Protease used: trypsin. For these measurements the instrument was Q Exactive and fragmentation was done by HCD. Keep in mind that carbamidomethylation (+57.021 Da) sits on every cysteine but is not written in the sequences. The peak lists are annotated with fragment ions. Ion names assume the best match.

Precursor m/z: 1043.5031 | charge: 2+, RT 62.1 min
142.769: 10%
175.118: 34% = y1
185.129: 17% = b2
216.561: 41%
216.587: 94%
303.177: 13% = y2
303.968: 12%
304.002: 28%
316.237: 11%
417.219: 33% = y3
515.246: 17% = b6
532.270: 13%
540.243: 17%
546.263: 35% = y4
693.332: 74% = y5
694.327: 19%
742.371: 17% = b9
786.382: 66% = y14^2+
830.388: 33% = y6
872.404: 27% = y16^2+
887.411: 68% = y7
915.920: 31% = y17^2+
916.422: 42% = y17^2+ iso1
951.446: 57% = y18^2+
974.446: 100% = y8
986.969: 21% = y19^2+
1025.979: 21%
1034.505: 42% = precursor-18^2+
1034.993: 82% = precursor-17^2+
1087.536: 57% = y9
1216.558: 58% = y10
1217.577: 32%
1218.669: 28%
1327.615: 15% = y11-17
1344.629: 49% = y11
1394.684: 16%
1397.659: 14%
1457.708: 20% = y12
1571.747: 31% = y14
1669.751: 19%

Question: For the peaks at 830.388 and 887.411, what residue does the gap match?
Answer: Gap: 57.023 | Match: glycine (G) | Residue mass: 57.021

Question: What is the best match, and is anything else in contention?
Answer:
1. LAASGDGGLQELSGHFENQR: very high

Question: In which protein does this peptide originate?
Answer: Drebrin (DBN1, A0A3S5ZP47), residues 43 to 62.